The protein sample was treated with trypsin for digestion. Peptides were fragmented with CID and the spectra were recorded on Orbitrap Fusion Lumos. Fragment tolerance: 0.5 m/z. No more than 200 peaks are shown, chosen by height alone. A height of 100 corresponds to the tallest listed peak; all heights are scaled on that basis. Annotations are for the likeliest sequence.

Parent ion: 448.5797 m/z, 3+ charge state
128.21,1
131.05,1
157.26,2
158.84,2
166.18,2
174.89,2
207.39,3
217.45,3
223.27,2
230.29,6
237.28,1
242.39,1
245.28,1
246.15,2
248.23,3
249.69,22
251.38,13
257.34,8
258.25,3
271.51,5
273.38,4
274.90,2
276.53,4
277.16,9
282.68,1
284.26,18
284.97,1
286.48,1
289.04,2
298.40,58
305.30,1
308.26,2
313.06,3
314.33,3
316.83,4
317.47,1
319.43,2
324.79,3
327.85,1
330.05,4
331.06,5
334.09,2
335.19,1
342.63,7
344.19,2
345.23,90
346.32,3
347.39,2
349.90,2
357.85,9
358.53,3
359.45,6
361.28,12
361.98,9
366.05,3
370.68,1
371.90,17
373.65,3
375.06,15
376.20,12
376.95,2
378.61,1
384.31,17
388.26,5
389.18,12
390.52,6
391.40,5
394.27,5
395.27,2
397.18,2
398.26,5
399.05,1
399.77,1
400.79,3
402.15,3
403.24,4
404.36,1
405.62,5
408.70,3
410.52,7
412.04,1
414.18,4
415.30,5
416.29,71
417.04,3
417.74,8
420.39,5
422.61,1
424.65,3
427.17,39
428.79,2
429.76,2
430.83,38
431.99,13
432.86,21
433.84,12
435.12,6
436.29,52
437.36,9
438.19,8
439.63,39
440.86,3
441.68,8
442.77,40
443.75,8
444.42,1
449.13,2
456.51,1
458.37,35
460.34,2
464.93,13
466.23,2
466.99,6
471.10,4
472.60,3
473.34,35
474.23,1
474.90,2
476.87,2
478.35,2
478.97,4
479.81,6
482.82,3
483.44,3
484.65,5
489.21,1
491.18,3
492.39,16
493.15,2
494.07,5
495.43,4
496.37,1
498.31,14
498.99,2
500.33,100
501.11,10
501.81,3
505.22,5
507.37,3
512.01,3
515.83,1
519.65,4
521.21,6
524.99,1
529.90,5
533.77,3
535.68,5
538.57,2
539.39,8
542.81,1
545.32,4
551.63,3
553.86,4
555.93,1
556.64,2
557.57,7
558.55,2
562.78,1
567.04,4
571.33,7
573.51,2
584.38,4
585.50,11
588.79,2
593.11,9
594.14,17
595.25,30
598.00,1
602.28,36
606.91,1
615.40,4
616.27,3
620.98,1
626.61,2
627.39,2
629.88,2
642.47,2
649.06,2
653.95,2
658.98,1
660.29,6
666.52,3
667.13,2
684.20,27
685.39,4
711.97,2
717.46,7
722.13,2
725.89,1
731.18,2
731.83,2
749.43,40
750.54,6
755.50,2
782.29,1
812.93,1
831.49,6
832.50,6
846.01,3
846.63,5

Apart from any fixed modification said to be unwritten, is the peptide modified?
Yes. Reportable: a TMT 6/10/11-plex tag on the N-terminus.

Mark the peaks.
416.29 is y3 +LQR | 473.34 is y4 +G | 602.28 is y5 +E | 749.43 is y6 +F | 500.33 is y8^2 +IH | 345.23 is b1 +[TMT6plex]-D | 458.37 is b2 +I | 595.25 is b3 +H | 298.40 is b3^2 | 371.90 is b4^2 +F | 436.29 is b5^2 +E | 464.93 is b6^2 +G | 585.50 is b8^2 +LQ | 442.77 is p-H2O^3 | 474.23 is y4+i | 750.54 is y6+i

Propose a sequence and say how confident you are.
[TMT6plex]-DIHFEGLQR [99%]

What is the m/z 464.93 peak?
The signal at m/z 464.93 is annotated b6^2: the first 6 residues (DIHFEG), charge 2+.

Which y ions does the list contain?
y3, y4, y5, y6 and y8.

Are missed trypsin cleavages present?
No.